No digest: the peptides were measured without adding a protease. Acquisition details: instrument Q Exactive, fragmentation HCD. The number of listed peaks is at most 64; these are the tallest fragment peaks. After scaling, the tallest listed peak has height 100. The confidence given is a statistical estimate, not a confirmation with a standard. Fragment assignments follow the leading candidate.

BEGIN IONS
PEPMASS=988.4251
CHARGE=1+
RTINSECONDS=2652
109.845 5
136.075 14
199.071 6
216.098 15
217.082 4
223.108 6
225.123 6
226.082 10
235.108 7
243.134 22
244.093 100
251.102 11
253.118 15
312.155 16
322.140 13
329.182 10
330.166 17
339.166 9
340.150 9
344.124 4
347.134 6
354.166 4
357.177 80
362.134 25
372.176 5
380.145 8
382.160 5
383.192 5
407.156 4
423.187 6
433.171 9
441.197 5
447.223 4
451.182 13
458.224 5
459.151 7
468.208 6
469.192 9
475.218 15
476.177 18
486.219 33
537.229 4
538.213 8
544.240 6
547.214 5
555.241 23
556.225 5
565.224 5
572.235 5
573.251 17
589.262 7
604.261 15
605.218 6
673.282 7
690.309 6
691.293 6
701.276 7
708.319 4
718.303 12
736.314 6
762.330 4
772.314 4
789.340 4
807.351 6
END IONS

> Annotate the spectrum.
136.08	imm. Y
199.07	int. ES-H2O
216.10	a2
217.08	int. ES
223.11	int. SY-CO
225.12	int. EL-H2O
235.11	y2-H2O
243.13	int. EL
244.09	b2
251.10	int. SY
253.12	y2
312.16	int. LES-H2O
322.14	int. SYA
329.18	a3
330.17	int. LES
354.17	int. ELE-H2O
357.18	b3
362.13	int. ESY-H2O
372.18	int. ELE
380.15	int. ESY
451.18	int. ESYA
458.22	a4
468.21	b4-H2O
469.19	b4-NH3
486.22	b4
555.24	b5-H2O
556.23	b5-NH3
573.25	b5
708.32	a6
718.30	b6-H2O
736.31	b6
789.34	b7-H2O
807.35	b7

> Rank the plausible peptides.
NELESYAY [0.99]

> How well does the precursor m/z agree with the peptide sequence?
Error in ppm: -0.7 (calculated m/z 988.4258).

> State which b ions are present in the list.
b2, b3, b4, b5, b6 and b7.